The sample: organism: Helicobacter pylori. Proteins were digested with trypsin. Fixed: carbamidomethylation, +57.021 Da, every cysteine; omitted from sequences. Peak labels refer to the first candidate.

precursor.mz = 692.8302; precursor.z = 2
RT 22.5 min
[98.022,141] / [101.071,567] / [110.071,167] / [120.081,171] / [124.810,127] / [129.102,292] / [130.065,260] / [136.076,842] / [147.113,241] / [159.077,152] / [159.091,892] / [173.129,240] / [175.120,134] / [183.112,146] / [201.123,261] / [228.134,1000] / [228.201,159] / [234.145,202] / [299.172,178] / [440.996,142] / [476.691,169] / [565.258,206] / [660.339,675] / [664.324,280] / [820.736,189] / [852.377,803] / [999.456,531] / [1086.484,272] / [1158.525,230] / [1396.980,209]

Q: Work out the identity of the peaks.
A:
- 120.081: F immonium
- 175.120: y1
- 228.134: b2
- 299.172: b3
- 565.258: y5
- 664.324: y6
- 852.377: y8
- 999.456: y9
- 1086.484: y10

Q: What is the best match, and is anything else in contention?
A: LNASFGMVSESSR - secure

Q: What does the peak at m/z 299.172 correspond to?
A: The m/z 299.172 peak is b3, meaning the first 3 residues (LNA), charge 1+.

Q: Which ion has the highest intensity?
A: That peak, m/z 228.134, is b2: the first 2 residues (LN), charge 1+.

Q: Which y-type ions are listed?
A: y1, y5, y6, y8, y9 and y10.